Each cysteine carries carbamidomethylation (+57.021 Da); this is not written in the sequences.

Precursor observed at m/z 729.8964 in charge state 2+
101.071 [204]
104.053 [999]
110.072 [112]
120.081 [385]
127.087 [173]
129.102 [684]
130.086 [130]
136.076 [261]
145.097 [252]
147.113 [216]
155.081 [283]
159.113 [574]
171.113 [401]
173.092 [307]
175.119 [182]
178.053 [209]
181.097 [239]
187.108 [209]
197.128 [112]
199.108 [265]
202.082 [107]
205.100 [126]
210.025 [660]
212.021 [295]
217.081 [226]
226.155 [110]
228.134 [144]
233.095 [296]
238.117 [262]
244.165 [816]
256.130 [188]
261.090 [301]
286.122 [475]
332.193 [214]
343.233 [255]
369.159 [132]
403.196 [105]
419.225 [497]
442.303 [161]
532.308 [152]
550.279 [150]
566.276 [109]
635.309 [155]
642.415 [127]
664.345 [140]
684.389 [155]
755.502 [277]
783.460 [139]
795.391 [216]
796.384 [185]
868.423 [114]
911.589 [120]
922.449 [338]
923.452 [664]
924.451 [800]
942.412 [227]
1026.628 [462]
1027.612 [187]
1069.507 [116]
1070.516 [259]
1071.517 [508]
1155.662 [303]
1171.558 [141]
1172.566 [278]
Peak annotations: 147.11 -> y1; 244.17 -> y2; 343.23 -> y3; 442.30 -> y4; 642.42 -> y6; 755.50 -> y7; 911.59 -> y9; 1026.63 -> y10; 1155.66 -> y11; 173.09 -> b2; 129.10 -> y1-H2O; 130.09 -> y1-NH3; 226.16 -> y2-H2O; 155.08 -> b2-H2O; 286.12 -> b3-H2O; 145.10 -> a2; 104.05 -> M immonium
Top candidate: ATMEN[+0.9840]GVLTVVVPK [confident]
Modified residues: deamidation on N5; Monoisotopic mass: 1457.7800 Da; Error: -1.2 ppm; Matched intensity: 33%; Bonds covered: 10 of 13; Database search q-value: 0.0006

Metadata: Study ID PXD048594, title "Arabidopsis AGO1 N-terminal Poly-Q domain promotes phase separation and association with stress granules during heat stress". Taxon: Arabidopsis thaliana. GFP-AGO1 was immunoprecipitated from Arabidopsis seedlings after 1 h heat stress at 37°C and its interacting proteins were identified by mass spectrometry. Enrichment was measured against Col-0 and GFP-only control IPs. Experimental condition: material: seedlings, GFP immunoprecipitate. Digestion: trypsin. These spectra were measured on Q Exactive Plus.